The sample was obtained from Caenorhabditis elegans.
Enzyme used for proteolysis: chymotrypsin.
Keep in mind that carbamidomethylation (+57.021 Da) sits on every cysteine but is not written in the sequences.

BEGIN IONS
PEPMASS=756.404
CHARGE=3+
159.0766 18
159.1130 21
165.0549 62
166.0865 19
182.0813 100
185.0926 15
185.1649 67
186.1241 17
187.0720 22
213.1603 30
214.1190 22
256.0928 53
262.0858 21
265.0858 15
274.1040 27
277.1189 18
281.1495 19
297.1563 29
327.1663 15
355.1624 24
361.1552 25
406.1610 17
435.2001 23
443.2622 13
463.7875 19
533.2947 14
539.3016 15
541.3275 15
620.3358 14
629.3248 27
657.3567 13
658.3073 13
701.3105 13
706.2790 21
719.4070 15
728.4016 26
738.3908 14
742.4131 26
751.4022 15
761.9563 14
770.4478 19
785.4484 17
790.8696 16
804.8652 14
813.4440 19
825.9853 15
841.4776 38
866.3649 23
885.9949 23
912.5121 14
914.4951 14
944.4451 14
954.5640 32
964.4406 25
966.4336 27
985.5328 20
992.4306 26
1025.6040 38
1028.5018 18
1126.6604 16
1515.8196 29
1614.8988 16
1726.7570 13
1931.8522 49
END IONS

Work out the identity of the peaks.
{"y1": 182.0813, "a2": 185.1649, "internal GES-18": 256.0928, "b10": 1025.6040, "b8": 841.4776, "b9": 954.5640, "b2": 213.1603, "b14": 1515.8196, "internal GES": 274.1040, "internal NM[Oxidation]V": 361.1552, "b17^2+": 885.9949, "b19-17^2+": 985.5328, "y2": 281.1495, "b7": 770.4478, "b11": 1126.6604, "b15": 1614.8988, "internal KGKE": 443.2622}

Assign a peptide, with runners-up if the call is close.
IVKGKEDALATKNM[Oxidation]VVGESVY - confident, 99%

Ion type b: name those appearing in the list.
b2, b7, b8, b9, b10, b11, b14, b15 and b17.

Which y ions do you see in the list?
y1 and y2.

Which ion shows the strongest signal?
Ion: y1. m/z: 182.0813. Corresponds to the last residue (Y), charge 1+.